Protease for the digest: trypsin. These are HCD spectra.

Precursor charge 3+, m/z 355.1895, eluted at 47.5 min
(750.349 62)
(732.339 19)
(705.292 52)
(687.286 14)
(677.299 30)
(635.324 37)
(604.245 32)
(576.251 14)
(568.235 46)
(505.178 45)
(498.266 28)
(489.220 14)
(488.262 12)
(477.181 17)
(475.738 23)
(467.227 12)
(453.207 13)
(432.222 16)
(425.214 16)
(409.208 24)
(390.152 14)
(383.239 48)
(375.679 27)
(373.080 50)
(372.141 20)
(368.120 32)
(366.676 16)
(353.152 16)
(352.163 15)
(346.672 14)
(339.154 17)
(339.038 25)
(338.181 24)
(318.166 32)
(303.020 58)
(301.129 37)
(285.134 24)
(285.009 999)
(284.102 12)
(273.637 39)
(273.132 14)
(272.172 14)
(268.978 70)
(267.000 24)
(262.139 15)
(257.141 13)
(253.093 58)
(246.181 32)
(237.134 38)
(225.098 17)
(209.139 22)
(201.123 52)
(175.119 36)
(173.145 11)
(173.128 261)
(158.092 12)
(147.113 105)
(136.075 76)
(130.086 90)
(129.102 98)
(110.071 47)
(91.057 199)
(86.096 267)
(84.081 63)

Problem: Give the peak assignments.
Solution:
* 84.081 = immonium K-NH3
* 86.096 = immonium L/I
* 110.071 = immonium H
* 129.102 = y1-H2O
* 130.086 = y1-NH3
* 147.113 = y1
* 173.128 = a2
* 201.123 = b2
* 246.181 = y2
* 318.166 = y5 2+
* 352.163 = internal DHV
* 366.676 = y6-H2O 2+
* 368.120 = internal DHD
* 375.679 = y6 2+
* 383.239 = y3
* 390.152 = internal HDH
* 432.222 = y7 2+
* 453.207 = internal SLDH
* 467.227 = y8-NH3 2+
* 475.738 = y8 2+
* 489.220 = internal HDHV
* 498.266 = y4
* 505.178 = internal DHDH
* 635.324 = y5
* 732.339 = y6-H2O
* 750.349 = y6

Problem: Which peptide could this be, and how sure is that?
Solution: ISLDHDHVK (prob. 99%)

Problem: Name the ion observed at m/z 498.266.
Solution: m/z 498.266 represents y4, namely the last 4 residues (DHVK), charge 1+.

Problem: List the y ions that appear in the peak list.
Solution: y1, y2, y3, y4, y5, y6, y7 and y8.